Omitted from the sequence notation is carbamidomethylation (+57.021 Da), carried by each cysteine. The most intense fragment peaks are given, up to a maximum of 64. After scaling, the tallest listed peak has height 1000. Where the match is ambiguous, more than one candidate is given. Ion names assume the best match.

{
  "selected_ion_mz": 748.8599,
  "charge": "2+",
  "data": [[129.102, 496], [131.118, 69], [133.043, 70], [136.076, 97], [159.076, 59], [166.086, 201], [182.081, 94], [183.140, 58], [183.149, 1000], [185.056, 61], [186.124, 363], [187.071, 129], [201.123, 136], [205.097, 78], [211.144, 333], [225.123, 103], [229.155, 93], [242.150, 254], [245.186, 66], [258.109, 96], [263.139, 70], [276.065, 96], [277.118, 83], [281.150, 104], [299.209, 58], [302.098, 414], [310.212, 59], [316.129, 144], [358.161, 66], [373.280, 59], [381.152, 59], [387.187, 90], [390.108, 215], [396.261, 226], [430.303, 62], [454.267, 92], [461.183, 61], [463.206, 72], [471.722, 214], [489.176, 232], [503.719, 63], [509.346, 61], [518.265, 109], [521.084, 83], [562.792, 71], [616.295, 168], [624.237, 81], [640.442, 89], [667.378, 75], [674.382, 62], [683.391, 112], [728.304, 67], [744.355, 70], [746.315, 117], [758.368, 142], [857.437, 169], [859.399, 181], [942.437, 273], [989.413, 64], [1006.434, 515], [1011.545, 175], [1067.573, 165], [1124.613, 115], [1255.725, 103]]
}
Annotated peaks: 133.04 is a1; 136.08 is imm Y; 182.08 is y1; 263.14 is y2-H2O; 276.07 is b2; 281.15 is y2; 310.21 is internal PIV; 390.11 is b3; 461.18 is a4; 489.18 is b4; 503.72 is b8++; 518.27 is internal KELM(ox); 728.30 is b6-H2O; 746.32 is b6; 859.40 is b7; 942.44 is b8-CH4SO; 989.41 is b8-NH3; 1006.43 is b8
Possible sequences:
1. CDNVKELM(ox)PIVY - 99%
Formula: C65H105N15O21S2
Mass error: +0.1 ppm
Bond coverage: 8 of 11
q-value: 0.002
Source protein: Malic enzyme (men-1, Q9U296)
Position in protein: 127-138
Protein's organism: Caenorhabditis elegans

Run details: The sample was prepared from Caenorhabditis elegans. Sample details: strain: syp-4::ha(ie29); gfp::cosa-1(meIs8); genotype: HA-tagged SYP-4, GFP-tagged COSA-1; material: meiotic nuclei from germline; time: young adult (48 hours after L1); medium: peptone-enriched nematode growth medium with E. coli OP50; treatment: bait: anti-HA antibody (SYP-4::HA); extract: anti-HA immunoprecipitation, in-gel digestion. Proteins were cut into peptides with chymotrypsin.